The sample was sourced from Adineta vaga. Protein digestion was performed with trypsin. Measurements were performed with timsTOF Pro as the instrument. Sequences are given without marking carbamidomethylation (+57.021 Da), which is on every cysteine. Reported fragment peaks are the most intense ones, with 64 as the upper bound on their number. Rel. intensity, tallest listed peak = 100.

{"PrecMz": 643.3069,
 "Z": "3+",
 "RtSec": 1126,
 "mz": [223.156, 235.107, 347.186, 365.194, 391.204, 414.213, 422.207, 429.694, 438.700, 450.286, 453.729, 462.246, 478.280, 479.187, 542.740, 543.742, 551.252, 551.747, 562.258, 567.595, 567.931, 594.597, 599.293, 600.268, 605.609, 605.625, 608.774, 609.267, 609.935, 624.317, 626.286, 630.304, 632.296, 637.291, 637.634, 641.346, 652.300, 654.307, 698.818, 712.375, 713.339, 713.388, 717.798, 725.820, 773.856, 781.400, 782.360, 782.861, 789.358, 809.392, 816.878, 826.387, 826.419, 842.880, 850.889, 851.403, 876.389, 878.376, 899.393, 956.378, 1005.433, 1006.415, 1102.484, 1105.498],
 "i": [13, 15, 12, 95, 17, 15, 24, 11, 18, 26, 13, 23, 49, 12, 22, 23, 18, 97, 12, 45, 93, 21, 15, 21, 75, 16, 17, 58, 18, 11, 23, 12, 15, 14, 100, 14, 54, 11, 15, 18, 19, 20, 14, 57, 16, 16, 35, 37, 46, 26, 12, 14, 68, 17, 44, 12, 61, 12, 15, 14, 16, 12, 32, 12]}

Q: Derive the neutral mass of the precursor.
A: 1926.899 Da, calculated as (m/z − 1.00728) × 3.

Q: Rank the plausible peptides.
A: INHLYANPESHTEGAM[Oxidation]K
Assignment confidence: confident
Close rivals: none close

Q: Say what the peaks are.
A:
- 422.207: y4
- 551.252: y5
- 652.300: y6
- 789.358: y7
- 876.389: y8
- 438.700: y8²⁺
- 1005.433: y9
- 1102.484: y10
- 551.747: y10²⁺
- 608.774: y11²⁺
- 725.820: y13²⁺
- 850.889: y15²⁺
- 567.595: y15³⁺
- 605.609: y16³⁺
- 365.194: b3
- 478.280: b4
- 641.346: b5
- 712.375: b6
- 826.419: b7
- 462.246: b8²⁺
- 782.360: b14²⁺
- 429.694: y8-H2O²⁺
- 542.740: y10-H2O²⁺
- 899.393: y16-NH3²⁺
- 347.186: b3-H2O
- 624.317: b5-NH3
- 809.392: b7-NH3
- 453.729: b8-NH3²⁺
- 630.304: b11-NH3²⁺
- 773.856: b14-NH3²⁺
- 450.286: a4
- 637.634: precursor-NH3³⁺
- 235.107: internal YA
- 414.213: internal HLY
- 782.861: b14²⁺ iso1